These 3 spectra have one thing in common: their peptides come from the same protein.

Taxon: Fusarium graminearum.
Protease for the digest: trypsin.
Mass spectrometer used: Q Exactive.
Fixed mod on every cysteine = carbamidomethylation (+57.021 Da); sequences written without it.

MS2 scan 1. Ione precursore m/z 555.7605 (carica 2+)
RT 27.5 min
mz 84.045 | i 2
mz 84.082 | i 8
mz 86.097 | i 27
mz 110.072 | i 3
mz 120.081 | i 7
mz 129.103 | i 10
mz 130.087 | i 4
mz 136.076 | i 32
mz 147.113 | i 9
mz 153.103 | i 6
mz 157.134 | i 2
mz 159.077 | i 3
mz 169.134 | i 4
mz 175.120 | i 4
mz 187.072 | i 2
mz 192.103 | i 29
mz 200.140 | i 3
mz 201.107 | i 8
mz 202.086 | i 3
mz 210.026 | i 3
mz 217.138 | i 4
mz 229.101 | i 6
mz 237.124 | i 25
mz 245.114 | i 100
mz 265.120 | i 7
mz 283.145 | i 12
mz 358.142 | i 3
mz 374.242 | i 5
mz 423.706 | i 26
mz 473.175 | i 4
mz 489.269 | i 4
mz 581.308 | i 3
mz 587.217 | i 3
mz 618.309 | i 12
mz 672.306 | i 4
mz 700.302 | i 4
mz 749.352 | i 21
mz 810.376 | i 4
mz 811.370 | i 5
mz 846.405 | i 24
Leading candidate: YTPMEDNLK
ID confidence: high, 99%
Peaks accounted for: y(1) at 147.113 | y(3) at 374.242 | y(4) at 489.269 | y(5) at 618.309 | y(6) at 749.352 | y(7) at 846.405 | y(7)++ at 423.706 | b(2) at 265.120 | y(1)-H2O at 129.103 | y(1)-NH3 at 130.087 | a(2) at 237.124 | internal PM-CO at 201.107 | internal PM at 229.101 | internal PME at 358.142 | internal PMED at 473.175 | internal PMEDN at 587.217 | internal PMEDNL at 700.302 | E-H2O immonium at 84.045 | K-NH3 immonium at 84.082 | L/I immonium at 86.097 | Y immonium at 136.076

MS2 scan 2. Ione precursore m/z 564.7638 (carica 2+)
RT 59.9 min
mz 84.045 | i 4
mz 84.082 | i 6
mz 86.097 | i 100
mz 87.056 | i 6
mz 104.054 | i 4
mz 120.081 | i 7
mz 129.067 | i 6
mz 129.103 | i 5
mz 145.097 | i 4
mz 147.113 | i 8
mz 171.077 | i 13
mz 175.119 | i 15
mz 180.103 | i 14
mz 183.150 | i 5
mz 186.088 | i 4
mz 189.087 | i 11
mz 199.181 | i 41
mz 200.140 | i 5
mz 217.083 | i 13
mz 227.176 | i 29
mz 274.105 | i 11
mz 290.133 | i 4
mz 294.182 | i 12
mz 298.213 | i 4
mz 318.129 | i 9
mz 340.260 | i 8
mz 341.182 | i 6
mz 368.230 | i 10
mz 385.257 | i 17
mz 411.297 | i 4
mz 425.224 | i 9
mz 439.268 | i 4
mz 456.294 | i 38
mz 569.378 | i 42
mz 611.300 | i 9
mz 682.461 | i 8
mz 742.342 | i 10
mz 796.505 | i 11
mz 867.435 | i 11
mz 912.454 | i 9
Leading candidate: TDGLMWMFK
ID confidence: high, 99%
Peaks accounted for: y(1) at 147.113 | y(2) at 294.182 | y(3) at 425.224 | y(4) at 611.300 | y(5) at 742.342 | y(7) at 912.454 | b(2) at 217.083 | b(3) at 274.105 | y(1)-H2O at 129.103 | a(2) at 189.087 | K-NH3 immonium at 84.082 | L/I immonium at 86.097 | M immonium at 104.054 | F immonium at 120.081
Looks chimeric with: LILLANSTANIIAPIR (3+), giving y(1) at 175.119 | b(2) at 227.176 | b(3) at 340.260 | y(3) at 385.257 | y(4) at 456.294 | y(5) at 569.378 | y(6) at 682.461 | y(7) at 796.505

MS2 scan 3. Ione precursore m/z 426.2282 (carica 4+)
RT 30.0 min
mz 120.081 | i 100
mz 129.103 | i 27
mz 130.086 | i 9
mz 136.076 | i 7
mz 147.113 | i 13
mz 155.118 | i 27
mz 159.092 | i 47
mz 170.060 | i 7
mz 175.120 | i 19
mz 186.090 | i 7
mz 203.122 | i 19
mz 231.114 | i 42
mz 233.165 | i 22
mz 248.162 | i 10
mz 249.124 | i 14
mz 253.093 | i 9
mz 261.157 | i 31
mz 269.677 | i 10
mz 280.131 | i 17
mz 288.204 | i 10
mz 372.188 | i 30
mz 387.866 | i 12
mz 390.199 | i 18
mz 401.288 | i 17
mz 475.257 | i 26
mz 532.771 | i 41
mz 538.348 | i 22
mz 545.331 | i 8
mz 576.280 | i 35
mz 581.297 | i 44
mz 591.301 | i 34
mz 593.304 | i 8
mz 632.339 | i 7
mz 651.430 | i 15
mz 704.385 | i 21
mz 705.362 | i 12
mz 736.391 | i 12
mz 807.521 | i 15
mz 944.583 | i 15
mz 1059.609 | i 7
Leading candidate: VMSSTHDHGVLHLIR
ID confidence: high, 99%
Peaks accounted for: y(1) at 175.120 | y(2) at 288.204 | y(3) at 401.288 | y(4) at 538.348 | y(4)++ at 269.677 | y(5) at 651.430 | y(7) at 807.521 | y(8) at 944.583 | y(9) at 1059.609 | y(13)++ at 736.391 | b(2) at 231.114 | a(2) at 203.122

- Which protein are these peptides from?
  Mitochondrial dicarboxylate transporter (FUG_LOCUS289677, A0A4U9EQR5, Gibberella zeae).

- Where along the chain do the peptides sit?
  YTPMEDNLK (159-167), VMSSTHDHGVLHLIR (194-208), TDGLMWMFK (213-221).

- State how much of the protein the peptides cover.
  33 of the 258 residues, or 13%.